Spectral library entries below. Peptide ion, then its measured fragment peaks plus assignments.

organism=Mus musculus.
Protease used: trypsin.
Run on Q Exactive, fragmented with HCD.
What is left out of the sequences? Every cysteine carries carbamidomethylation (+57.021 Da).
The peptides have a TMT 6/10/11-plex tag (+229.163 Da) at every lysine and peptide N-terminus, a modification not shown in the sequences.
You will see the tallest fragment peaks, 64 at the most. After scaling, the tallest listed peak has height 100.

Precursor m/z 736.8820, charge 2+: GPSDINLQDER
110.072	7	?
112.087	3	immonium R-NH3
116.071	8	?
154.061	3	?
158.092	9	y1-NH3
158.117	10	?
159.133	2	?
175.119	56	y1
176.160	8	?
185.056	2	?
186.153	7	?
188.128	3	?
188.160	13	?
201.123	3	?
217.081	3	?
228.134	3	?
230.170	100	whole tag
252.097	3	?
259.197	10	a1
269.124	8	?
273.212	3	?
286.151	8	y2-H2O
287.135	9	y2-NH3
287.191	14	b1
288.203	2	?
304.144	3	?
304.161	87	y2
345.197	8	?
376.276	28	?
377.192	3	?
432.245	9	?
459.313	7	?
460.316	7	?
471.277	3	b3
474.265	3	?
490.319	14	?
558.273	8	?
559.303	9	?
567.310	3	?
572.396	7	?
573.400	8	?
586.303	55	b4
595.306	4	?
630.376	2	?
672.412	24	?
673.416	82	?
674.355	3	?
699.385	4	b5
706.375	7	?
710.334	12	?
716.419	3	?
722.983	2	?
763.412	12	?
813.432	17	b6
858.466	19	?
878.442	3	?
887.460	17	y7
926.516	7	b7
1055.574	3	?
1169.599	6	b9
1170.601	10	?
1171.590	3	?
1300.605	2	?
1315.625	11	?
Match probability: 0.99

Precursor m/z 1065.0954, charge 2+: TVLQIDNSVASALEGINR
112.087	5	immonium R-NH3
157.073	4	?
158.093	9	y1-NH3
173.150	9	?
175.119	29	y1
175.156	7	?
176.160	14	?
186.153	6	?
188.160	12	?
212.103	5	?
230.170	85	whole tag
255.109	7	?
259.197	5	?
272.135	17	y2-NH3
287.192	27	?
289.162	5	y2
303.223	34	a1
313.207	13	?
331.218	100	b1
358.265	5	?
376.277	5	?
386.260	10	?
402.292	32	a2
412.276	18	b2-H2O
429.307	5	?
430.287	90	b2
442.241	7	y4-NH3
459.268	56	y4
497.256	5	?
515.377	10	a3
530.307	6	?
541.807	7	?
543.371	65	b3
550.811	6	?
560.397	18	?
588.311	6	y5
591.340	5	?
643.435	13	a4
671.430	67	b4
701.396	6	y6
756.521	4	a5
772.431	6	y7
784.514	13	b5
859.464	9	y8
899.541	25	b6
930.500	11	y9
1013.585	7	b7
1022.599	12	?
1029.571	6	y10
1048.579	10	?
1056.585	8	parent-NH3^2
1083.607	5	?
1100.615	5	b8
1116.602	7	y11
1213.618	7	y12-NH3
1230.646	22	y12
1231.648	25	y12 13C
1345.669	9	y13
1346.675	12	y13 13C
1458.759	9	y14
1571.801	4	?
1587.821	4	?
1699.899	5	y16
1700.893	6	y16 13C
Match probability: 0.99

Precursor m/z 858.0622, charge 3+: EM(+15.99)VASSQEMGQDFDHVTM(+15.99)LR
101.072	30	immonium Q
102.055	8	immonium E
104.053	26	immonium M
110.072	96	immonium H
120.081	28	immonium F
136.076	8	?
158.093	14	y1-NH3
175.071	13	?
175.119	81	y1
198.088	14	?
209.140	24	?
216.098	29	?
230.171	87	whole tag
237.135	16	?
240.098	18	?
241.082	16	?
244.093	13	?
253.093	19	?
258.108	18	?
284.088	16	?
288.203	21	y2
289.165	16	?
301.115	16	internal GQD
331.218	35	a1
338.682	26	?
345.140	8	internal SQE
345.224	29	?
354.711	13	y6-CH4SO^2
355.213	20	?
359.213	59	b1
371.241	18	y3-CH4SO
376.276	26	?
382.197	22	?
386.710	20	y6^2
442.250	35	b2-CH4SO
472.288	86	y4-CH4SO
487.308	13	?
506.248	34	b2
513.324	21	?
536.287	37	y4
541.319	49	b3-CH4SO
554.263	14	?
571.356	63	y5-CH4SO
577.323	18	a3
605.317	74	b3
612.354	83	b4-CH4SO
635.354	19	y5
676.354	76	b4
681.378	20	?
699.389	39	b5-CH4SO
708.416	100	y6-CH4SO
746.382	13	?
763.385	34	b5
768.410	12	?
772.413	26	y6
786.420	14	b6-CH4SO
823.442	32	y7-CH4SO
850.418	15	b6
914.478	26	b7-CH4SO
970.508	34	y8-CH4SO
1043.525	39	b8-CH4SO
1085.540	29	y9-CH4SO
1107.520	19	b8
1270.615	24	y11-CH4SO
Match probability: 0.99